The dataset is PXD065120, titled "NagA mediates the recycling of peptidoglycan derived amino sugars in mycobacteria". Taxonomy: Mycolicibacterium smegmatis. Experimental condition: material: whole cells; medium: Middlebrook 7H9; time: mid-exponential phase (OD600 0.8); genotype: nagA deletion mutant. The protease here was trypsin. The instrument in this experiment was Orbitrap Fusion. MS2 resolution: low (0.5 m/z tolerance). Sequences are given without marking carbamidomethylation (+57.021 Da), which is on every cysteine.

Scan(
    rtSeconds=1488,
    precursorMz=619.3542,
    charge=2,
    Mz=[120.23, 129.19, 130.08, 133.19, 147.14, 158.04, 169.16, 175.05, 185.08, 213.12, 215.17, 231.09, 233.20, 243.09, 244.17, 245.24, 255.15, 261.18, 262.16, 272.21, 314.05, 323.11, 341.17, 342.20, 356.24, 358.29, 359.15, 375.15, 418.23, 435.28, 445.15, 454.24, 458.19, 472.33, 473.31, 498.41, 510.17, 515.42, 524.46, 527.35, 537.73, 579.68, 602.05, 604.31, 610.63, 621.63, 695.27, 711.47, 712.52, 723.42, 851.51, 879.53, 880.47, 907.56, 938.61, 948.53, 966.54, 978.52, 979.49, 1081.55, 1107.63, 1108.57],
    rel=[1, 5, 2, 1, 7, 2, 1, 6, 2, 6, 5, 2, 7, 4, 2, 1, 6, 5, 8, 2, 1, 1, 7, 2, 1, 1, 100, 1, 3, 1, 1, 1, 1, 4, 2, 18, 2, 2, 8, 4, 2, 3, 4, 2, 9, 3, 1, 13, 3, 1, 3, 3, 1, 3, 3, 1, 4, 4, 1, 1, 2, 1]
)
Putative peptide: LEAGRPVGVSPR (0.99)
Molecular formula: C53H92N18O16
Calculated mass: 1236.6939 Da
Error: -0.0 ppm
Intensity explained: 66%
Cleavages seen: 6 of 11
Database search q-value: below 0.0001
From protein: Polyketide cyclase / dehydrase and lipid transport (MSMEI_4152, I7GD54)
Organism: Mycolicibacterium smegmatis
Matched peaks:
175.05	y1
272.21	y2
359.15	y3
515.42	y5
711.47	y7
498.41	y10^2
243.09	b2
527.35	b5
723.42	b7
879.53	b9
966.54	b10
255.15	y2-NH3
341.17	y3-H2O
907.56	y9-NH3
978.52	y10-NH3
215.17	a2
851.51	a9
938.61	a10
610.63	p-H2O^2
712.52	y7 13C
880.47	b9 13C
979.49	y10-NH3 13C